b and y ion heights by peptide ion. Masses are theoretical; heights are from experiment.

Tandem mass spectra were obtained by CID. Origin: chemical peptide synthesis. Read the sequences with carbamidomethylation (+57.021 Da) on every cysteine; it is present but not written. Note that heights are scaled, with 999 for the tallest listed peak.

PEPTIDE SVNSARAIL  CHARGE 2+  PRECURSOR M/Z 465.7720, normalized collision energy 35
400.2247	999 (b8++)
744.4363	722 (y7)
799.4421	622 (b8)
372.7218	292 (y7++)
187.1077	240 (b2)
543.3613	225 (y5)
686.3580	193 (b7)
630.3933	146 (y6)
472.3242	86 (y4)
343.6826	77 (b7++)
388.1827	62 (b4)
301.1506	60 (b3)
615.3209	52 (b6)
245.1860	45 (y2)
272.1843	28 (y5++)
132.1019	21 (y1)
422.2560	19 (y8++)
316.2231	19 (y3)
308.1641	7 (b6++)
459.2198	4 (b5)
315.7003	2 (y6++)
236.6657	1 (y4++)
843.5047	1 (y8)

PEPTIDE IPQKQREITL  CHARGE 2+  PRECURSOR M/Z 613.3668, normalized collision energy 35
556.8248	999 (y9++)
497.2956	225 (b8++)
547.8195	215 (b9++)
595.3562	203 (b5)
440.7536	131 (b7++)
759.4359	73 (y6)
887.5309	67 (y7)
508.2984	57 (y8++)
1015.5895	46 (y8)
467.2976	38 (b4)
631.3774	31 (y5)
233.1496	28 (y2)
993.5840	28 (b8)
880.4999	24 (b7)
339.2027	13 (b3)
211.1441	13 (b2)
751.4573	12 (b6)
1112.6422	10 (y9)
444.2691	9 (y7++)
475.2762	5 (y4)
346.2336	4 (y3)
1094.6317	2 (b9)
380.2216	2 (y6++)
298.1818	2 (b5++)
316.1923	1 (y5++)

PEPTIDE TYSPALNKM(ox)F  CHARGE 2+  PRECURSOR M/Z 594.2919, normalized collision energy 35
836.4335	999 (y7)
923.4655	968 (y8)
462.2364	724 (y8++)
265.1183	451 (b2)
352.1503	304 (b3)
511.7524	262 (b9++)
555.2595	224 (y4)
418.7204	215 (y7++)
875.4622	176 (b8)
668.3436	153 (y5)
520.2402	149 (b5)
633.3243	107 (b6)
441.2166	91 (y3)
313.1216	77 (y2)
739.3807	76 (y6)
543.7681	55 (y9++)
1022.4976	33 (b9)
747.3672	30 (b7)
438.2347	26 (b8++)
370.1940	21 (y6++)
1086.5288	2 (y9)
166.0863	1 (y1)

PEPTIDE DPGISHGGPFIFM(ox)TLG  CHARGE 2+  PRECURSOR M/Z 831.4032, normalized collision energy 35
793.8872	999 (b15++)
1078.5316	499 (b11)
737.3452	423 (b14++)
584.2748	162 (y5)
686.8214	138 (b13++)
1225.6000	127 (b12)
1372.6354	79 (b13)
965.4476	78 (b10)
1279.6140	67 (y12)
721.3264	44 (b8)
773.8898	44 (y15++)
941.4801	37 (y8)
437.2065	32 (y4)
725.3634	30 (y14++)
696.8527	27 (y13++)
697.3589	27 (y6)
607.2834	20 (b6)
613.3036	20 (b12++)
664.3049	19 (b7)
1055.5231	17 (y10)
383.1925	17 (b4)
1192.5819	16 (y11)
290.1711	10 (y3)
998.5016	10 (y9)
470.2245	7 (b5)
1473.6831	6 (b14)
818.3792	4 (b9)
640.3106	4 (y12++)
270.1085	4 (b3)
1449.7195	3 (y14)
1392.6980	2 (y13)
483.2274	1 (b10++)
361.1668	1 (b8++)
844.4274	1 (y7)
1546.7722	1 (y15)

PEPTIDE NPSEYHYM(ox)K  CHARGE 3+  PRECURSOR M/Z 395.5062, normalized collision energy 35
535.7342	999 (y8++)
487.2078	545 (y7++)
379.1705	336 (y5++)
364.6536	175 (b6++)
212.1030	129 (b2)
443.6918	124 (y6++)
519.7029	81 (b8++)
457.2115	66 (y3)
428.1776	50 (b4)
297.6389	28 (y4++)
294.1482	19 (y2)
299.1350	19 (b3)
446.1852	15 (b7++)
757.3338	12 (y5)
594.2704	11 (y4)
147.1128	9 (y1)
147.5777	9 (y2++)
591.2409	9 (b5)
229.1094	7 (y3++)
973.4084	2 (y7)
886.3763	2 (y6)
728.2998	2 (b6)
891.3632	1 (b7)

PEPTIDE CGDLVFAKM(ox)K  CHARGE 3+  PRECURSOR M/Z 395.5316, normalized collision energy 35
484.2677	999 (y8++)
320.6780	965 (y5++)
512.7784	862 (y9++)
370.2122	597 (y6++)
426.7542	445 (y7++)
640.3487	424 (y5)
446.1704	393 (b4)
446.2233	393 (b8++)
493.2803	358 (y4)
545.2388	303 (b5)
333.0863	229 (b3)
519.7410	149 (b9++)
422.2432	114 (y3)
247.1438	108 (y4++)
294.1482	107 (y2)
692.3073	67 (b6)
218.0594	51 (b2)
147.1128	50 (y1)
739.4171	28 (y6)
891.4393	16 (b8)
763.3444	13 (b7)

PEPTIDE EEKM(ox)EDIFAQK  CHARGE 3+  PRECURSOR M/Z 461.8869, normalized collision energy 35
493.2769	999 (y4)
346.2085	309 (y3)
247.1421	307 (y4++)
606.3610	158 (y5)
303.6841	66 (y5++)
721.3879	37 (y6)
446.1919	35 (b7++)
563.2841	28 (y9++)
361.1976	27 (y6++)
275.1714	23 (y2)
147.1128	22 (y1)
259.0925	9 (b2)
555.2446	8 (b9++)
534.2228	7 (b4)
619.2739	5 (b10++)
891.3764	5 (b7)
778.2924	5 (b6)
627.8054	4 (y10++)
663.2654	3 (b5)
499.2366	3 (y8++)
519.7261	2 (b8++)
173.6079	2 (y3++)
850.4305	1 (y7)
332.1364	1 (b5++)
997.4659	1 (y8)

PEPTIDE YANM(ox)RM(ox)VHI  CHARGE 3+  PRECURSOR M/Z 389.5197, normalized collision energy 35
466.7257	999 (y7++)
502.2442	814 (y8++)
368.2292	613 (y3)
518.2286	233 (b8++)
235.1077	111 (b2)
132.1019	18 (y1)
269.1608	14 (y2)
449.6991	9 (b7++)
258.1360	9 (y4++)
496.1860	8 (b4)
349.1506	7 (b3)
515.2646	4 (y4)
898.3910	4 (b7)
671.3657	3 (y5)
400.1649	2 (b6++)
818.4011	1 (y6)
799.3226	1 (b6)
652.2872	1 (b5)
932.4441	1 (y7)

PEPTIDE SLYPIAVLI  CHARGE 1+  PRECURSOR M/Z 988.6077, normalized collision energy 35
857.5131	999 (b8)
744.4291	869 (b7)
625.4283	354 (y6)
645.3607	215 (b6)
788.4916	175 (y7)
574.3235	47 (b5)
528.3755	18 (y5)
461.2395	17 (b4)
364.1867	11 (b3)
415.2915	5 (y4)
901.5757	2 (y8)
344.2544	1 (y3)

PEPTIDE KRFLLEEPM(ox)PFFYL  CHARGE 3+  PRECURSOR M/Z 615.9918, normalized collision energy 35
776.4050	999 (b12++)
857.9367	871 (b13++)
702.8708	239 (b11++)
295.1652	211 (y2)
580.8102	171 (b9++)
686.3548	79 (y5)
442.2336	33 (y3)
589.3021	31 (y4)
458.7662	11 (b7++)
658.4399	7 (b5)
394.2449	7 (b6++)
629.3367	6 (b10++)
545.3558	6 (b4)
930.4430	5 (y7)
507.2926	4 (b8++)
787.4825	4 (b6)
916.5251	3 (b7)
329.7236	2 (b5++)
1059.4856	2 (y8)
833.3902	2 (y6)
285.2033	1 (b2)
432.2718	1 (b3)
273.1815	1 (b4++)
1013.5778	1 (b8)
1188.5282	1 (y9)
1160.6133	1 (b9)
1301.6122	1 (y10)

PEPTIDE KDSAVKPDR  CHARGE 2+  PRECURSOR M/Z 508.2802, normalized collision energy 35
444.2327	999 (y8++)
386.7192	903 (y7++)
387.1987	903 (y3)
772.4312	610 (y7)
841.4414	558 (b8)
887.4581	322 (y8)
175.1190	319 (y1)
501.2667	242 (b5)
515.2936	238 (y4)
614.3621	195 (y5)
629.3617	167 (b6)
244.1292	162 (b2)
685.3992	148 (y6)
402.1983	88 (b4)
343.2032	74 (y6++)
331.1612	66 (b3)
421.2243	57 (b8++)
251.1370	50 (b5++)
315.1845	41 (b6++)
258.1505	40 (y4++)
307.6847	38 (y5++)
726.4145	32 (b7)
290.1459	23 (y2)

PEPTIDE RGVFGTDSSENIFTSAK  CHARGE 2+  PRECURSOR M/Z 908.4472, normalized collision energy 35
733.3628	999 (b7)
1263.5964	862 (b12)
1083.5317	858 (y10)
1410.6648	542 (b13)
1150.5123	531 (b11)
1036.4694	366 (b10)
632.3018	347 (b12++)
553.2980	312 (y5)
1511.7125	245 (b14)
1669.7816	235 (b16)
780.4250	207 (y7)
406.2296	177 (y4)
575.7598	152 (b11++)
1598.7445	136 (b15)
820.3948	127 (b8)
618.3358	105 (b6)
305.1819	100 (y3)
666.3821	89 (y6)
705.8361	88 (b13++)
835.3945	75 (b16++)
756.3599	71 (b14++)
460.2667	70 (b4)
799.8759	56 (b15++)
517.2881	55 (b5)
1198.5586	54 (y11)
1356.6278	49 (y13)
996.4996	44 (y9)
1659.7860	40 (y16)
1299.6063	31 (y12)
313.1983	31 (b3)
1503.6962	27 (y14)
752.3517	27 (y14++)
830.3967	20 (y16++)
599.7830	14 (y11++)
454.2170	11 (b9++)
650.3068	8 (y12++)
455.2375	7 (y8++)
909.4677	5 (y8)
1602.7646	5 (y15)
542.2695	4 (y10++)